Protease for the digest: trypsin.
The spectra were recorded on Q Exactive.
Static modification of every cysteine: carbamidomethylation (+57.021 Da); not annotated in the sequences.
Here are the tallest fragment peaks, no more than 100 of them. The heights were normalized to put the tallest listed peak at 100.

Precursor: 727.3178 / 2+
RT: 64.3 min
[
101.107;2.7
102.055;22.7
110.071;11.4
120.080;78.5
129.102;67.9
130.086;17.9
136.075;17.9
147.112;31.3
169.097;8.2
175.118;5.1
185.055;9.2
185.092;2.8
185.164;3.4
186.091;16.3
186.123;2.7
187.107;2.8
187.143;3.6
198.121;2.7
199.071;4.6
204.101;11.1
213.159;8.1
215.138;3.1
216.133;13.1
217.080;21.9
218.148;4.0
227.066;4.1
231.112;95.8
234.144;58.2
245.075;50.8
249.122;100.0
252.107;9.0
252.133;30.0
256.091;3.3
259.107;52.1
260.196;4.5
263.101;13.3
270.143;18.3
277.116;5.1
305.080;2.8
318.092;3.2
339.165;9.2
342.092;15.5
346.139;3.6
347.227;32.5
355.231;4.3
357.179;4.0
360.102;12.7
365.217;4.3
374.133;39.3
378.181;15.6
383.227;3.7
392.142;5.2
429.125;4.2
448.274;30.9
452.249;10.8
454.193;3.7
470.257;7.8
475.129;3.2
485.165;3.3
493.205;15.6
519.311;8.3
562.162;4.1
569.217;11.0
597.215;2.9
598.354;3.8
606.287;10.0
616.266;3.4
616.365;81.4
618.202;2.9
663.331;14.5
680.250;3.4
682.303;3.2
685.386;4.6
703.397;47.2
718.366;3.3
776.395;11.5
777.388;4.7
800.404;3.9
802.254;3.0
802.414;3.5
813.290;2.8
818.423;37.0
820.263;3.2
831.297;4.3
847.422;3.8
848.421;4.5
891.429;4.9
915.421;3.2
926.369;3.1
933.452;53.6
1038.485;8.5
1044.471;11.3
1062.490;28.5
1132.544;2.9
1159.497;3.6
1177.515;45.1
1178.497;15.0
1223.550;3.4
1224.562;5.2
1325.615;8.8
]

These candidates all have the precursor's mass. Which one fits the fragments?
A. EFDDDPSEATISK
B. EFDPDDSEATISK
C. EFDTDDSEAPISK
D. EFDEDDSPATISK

EFDEDDSPATISK (D). Tally of matched b and y ions: 9 for A, 9 for B, 7 for C and 13 for D.

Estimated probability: 99%
Fragment matches: y1 +K 147.112 | y2 +S 234.144 | y3 +I 347.227 | y4 +T 448.274 | y5 +A 519.311 | y6 +P 616.365 | y7 +S 703.397 | y8 +D 818.423 | y9 +D 933.452 | y10 +E 1062.490 | y11 +D 1177.515 | b2 +EF 277.116 | b3 +D 392.142 | y1-H2O 129.102 | y1-NH3 130.086 | y2-H2O 216.133 | y6-H2O 598.354 | y7-H2O 685.386 | y8-H2O 800.404 | y10-H2O 1044.471 | y11-H2O 1159.497 | b2-H2O 259.107 | b3-H2O 374.133 | b5-H2O 618.202 | b7-H2O 820.263 | a1 102.055 | a2 249.122 | PA internal 169.097 | SP internal 185.092 | TI-CO internal 187.143 | TI internal 215.138 | DE-CO internal 217.080 | DE-H2O internal 227.066 | DE internal 245.075 | PAT-H2O internal 252.133 | FD internal 263.101 | PAT internal 270.143 | DDS internal 318.092 | DED-H2O internal 342.092 | DED internal 360.102 | PATI internal 383.227 | PATIS internal 470.257 | DEDD internal 475.129 | K immonium 101.107 | F immonium 120.080
Probably mixed in: KTGQFDGIIDCAK (2+, m/z 726.86): y2 218.148 | y3 378.181 | y4 493.205 | y5 606.287 | y7 776.395 | b8 847.422 | y9 1038.485